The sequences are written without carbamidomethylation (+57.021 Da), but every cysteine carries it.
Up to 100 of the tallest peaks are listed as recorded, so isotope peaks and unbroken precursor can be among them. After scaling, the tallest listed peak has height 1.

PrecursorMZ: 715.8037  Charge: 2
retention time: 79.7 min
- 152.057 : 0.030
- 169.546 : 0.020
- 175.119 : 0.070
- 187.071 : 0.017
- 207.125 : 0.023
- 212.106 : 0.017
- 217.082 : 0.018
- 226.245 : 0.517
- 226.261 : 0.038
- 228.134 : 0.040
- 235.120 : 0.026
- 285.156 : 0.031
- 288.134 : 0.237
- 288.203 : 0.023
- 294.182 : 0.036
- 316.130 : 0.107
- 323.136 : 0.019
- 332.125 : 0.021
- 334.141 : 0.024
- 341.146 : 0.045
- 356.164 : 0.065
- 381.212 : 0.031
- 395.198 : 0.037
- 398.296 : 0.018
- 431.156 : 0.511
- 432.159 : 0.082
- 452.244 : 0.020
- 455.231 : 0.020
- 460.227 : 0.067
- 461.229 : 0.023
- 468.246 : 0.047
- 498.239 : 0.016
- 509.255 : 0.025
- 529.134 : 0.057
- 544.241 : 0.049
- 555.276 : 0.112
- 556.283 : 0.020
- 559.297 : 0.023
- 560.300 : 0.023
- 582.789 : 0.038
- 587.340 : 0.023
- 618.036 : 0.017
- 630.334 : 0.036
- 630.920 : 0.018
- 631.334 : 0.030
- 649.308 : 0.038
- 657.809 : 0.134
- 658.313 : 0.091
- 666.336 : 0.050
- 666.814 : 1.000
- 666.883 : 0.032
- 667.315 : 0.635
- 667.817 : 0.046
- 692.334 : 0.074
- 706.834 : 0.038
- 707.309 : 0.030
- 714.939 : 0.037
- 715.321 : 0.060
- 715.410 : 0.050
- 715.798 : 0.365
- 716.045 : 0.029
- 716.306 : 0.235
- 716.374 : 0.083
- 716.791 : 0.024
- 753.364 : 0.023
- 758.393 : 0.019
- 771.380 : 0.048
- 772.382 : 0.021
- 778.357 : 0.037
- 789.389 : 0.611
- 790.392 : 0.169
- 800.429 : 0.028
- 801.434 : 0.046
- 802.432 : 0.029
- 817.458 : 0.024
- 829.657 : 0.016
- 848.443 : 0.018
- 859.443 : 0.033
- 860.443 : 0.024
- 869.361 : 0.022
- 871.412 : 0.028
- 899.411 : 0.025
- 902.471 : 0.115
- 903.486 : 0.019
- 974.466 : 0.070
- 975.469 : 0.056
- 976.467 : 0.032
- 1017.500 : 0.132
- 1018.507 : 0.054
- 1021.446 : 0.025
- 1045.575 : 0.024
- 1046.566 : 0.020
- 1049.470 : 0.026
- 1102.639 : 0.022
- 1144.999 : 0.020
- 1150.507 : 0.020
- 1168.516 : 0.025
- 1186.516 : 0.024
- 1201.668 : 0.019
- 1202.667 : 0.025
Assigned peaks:
m/z 207.125: int PH-CO
m/z 235.120: int PH
m/z 294.182: y2
m/z 316.130: b3-H3PO4
m/z 381.212: y3
m/z 395.198: y7²⁺
m/z 431.156: b4-H3PO4
m/z 432.159: b4-H3PO4 isotope
m/z 468.246: y4
m/z 509.255: y9²⁺
m/z 529.134: b4
m/z 544.241: b5-H3PO4
m/z 555.276: y5
m/z 556.283: y5 isotope
m/z 582.789: y10²⁺
m/z 666.814: precursor-H3PO4²⁺
m/z 667.315: precursor-H3PO4²⁺ isotope
m/z 667.817: precursor-H3PO4²⁺ 2nd isotope
m/z 692.334: y6
m/z 715.798: precursor²⁺
m/z 716.306: precursor²⁺ isotope
m/z 771.380: y7-H2O
m/z 772.382: y7-H2O isotope
m/z 778.357: b7-H3PO4
m/z 789.389: y7
m/z 790.392: y7 isotope
m/z 902.471: y8
m/z 1017.500: y9
m/z 1018.507: y9 isotope
m/z 1186.516: b11-H3PO4
Proposed peptide: (ac)-GS(ph)FDLPHSSSFK (99%)
Precursor mass error: +0.9 ppm
Intensity explained: 61%
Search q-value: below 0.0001
Order taken from the database: G1-S2, F11-K12

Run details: The biological source of the sample is Arabidopsis thaliana. Recorded for this sample: strain: Col-0; genotype: wild type; material: root; treatment: abscisic acid (ABA); dose: 50 µM; time: 0 min; extract: phosphopeptide enrichment (HAMMOC). The proteins underwent trypsin digestion. Acquired on Q Exactive with HCD.